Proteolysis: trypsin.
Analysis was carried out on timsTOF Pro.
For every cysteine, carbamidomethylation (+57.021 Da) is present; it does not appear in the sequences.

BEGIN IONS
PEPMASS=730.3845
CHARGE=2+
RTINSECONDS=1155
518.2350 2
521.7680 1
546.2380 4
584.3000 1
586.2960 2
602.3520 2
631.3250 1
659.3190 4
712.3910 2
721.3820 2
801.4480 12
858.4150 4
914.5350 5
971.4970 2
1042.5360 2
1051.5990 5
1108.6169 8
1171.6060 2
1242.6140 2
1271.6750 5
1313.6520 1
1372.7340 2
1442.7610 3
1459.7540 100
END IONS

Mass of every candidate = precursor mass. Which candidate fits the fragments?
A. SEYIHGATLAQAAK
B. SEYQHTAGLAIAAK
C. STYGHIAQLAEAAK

(C)
In terms of matched b and y ions, the counts are 4 for A, 4 for B and 16 for C.

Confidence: 99%
Explained peaks: 518.2350 [a5], 521.7680 [b10^2], 546.2380 [b5], 586.2960 [b11^2], 602.3520 [y6], 631.3250 [a6], 659.3190 [b6], 712.3910 [y7-18], 721.3820 [precursor-18^2], 801.4480 [y8], 858.4150 [b8], 914.5350 [y9], 971.4970 [b9], 1042.5360 [b10], 1051.5990 [y10], 1108.6169 [y11], 1242.6140 [b12], 1271.6750 [y12], 1313.6520 [b13], 1372.7340 [y13], 1459.7540 [precursor]